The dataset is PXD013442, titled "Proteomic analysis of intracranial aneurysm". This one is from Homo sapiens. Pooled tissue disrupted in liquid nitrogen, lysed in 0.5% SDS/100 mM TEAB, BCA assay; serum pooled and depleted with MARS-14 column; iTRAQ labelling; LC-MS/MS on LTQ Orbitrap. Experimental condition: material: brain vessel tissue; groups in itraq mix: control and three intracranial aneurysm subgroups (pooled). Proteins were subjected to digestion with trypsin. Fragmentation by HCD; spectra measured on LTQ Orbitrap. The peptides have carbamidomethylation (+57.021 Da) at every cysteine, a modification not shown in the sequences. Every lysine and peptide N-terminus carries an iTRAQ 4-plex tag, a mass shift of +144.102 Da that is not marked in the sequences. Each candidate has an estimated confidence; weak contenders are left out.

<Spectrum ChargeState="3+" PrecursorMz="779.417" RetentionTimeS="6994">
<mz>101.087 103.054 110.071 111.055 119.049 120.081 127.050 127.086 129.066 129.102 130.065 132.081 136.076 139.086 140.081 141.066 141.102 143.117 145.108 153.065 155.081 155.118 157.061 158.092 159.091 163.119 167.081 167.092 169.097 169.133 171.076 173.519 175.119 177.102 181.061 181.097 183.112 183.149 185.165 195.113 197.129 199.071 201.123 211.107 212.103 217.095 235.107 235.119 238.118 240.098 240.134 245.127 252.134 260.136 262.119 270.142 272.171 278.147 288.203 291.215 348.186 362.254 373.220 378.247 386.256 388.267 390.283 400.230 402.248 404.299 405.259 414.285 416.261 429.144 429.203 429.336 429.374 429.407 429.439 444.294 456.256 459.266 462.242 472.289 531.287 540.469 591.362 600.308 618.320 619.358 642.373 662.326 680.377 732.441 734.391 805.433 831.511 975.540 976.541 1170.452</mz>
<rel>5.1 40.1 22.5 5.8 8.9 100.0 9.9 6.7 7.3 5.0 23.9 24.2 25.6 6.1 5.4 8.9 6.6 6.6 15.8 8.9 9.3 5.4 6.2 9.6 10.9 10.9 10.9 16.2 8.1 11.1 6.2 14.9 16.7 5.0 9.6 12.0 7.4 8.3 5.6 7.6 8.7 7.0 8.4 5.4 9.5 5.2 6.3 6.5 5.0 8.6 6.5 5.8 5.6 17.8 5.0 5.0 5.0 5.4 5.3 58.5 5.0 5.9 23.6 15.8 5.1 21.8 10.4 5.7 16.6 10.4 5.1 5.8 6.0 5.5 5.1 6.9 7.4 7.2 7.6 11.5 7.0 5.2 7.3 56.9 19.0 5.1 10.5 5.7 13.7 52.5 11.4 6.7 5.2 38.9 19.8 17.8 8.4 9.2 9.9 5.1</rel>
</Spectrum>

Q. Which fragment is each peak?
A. 175.119 y1, 288.203 y2, 734.391 y6, 805.433 y7, 975.540 y9, 260.136 b1, 373.220 b2, 472.289 b3, 619.358 b4, 732.441 b5, 831.511 b6, 158.092 y1-NH3, 456.256 y4-NH3, 444.294 a3, 591.362 a4, 120.081 imm. F, 145.108 intact tag, 976.541 y9 13C

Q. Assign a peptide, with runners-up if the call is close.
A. {"DIVFLVDGSSALGLANFNAIR": "fairly high"}

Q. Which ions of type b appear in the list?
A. b1, b2, b3, b4, b5 and b6.

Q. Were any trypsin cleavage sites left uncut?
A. No, none.

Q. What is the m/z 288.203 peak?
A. m/z 288.203: y2, the last 2 residues (IR), charge 1+.